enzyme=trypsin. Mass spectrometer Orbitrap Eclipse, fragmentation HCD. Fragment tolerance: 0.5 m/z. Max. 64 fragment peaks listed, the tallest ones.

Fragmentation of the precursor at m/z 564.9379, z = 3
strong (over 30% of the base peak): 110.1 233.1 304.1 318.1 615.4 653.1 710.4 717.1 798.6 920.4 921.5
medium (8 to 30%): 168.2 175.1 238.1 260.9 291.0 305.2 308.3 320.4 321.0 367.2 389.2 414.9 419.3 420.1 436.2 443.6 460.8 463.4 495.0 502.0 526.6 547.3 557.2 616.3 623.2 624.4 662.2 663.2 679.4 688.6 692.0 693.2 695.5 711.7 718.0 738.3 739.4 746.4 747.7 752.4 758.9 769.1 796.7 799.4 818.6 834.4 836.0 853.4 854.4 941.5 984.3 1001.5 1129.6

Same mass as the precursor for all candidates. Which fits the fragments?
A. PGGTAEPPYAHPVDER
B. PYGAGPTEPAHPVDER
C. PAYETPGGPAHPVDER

Option B.

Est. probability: 0.99
Fragment assignments: 110.1 (immonium H), 175.1 (y1), 233.1 (a2), 304.1 (y2), 318.1 (b3), 389.2 (b4), 419.3 (y3), 460.8 (y8++), 615.4 (y5), 616.3 (y5 M+1), 624.4 (y11++), 653.1 (y12++), 688.6 (y13++), 695.5 (b14++), 717.1 (y14++), 752.4 (y6), 798.6 (y15++), 920.4 (y8), 941.5 (b10)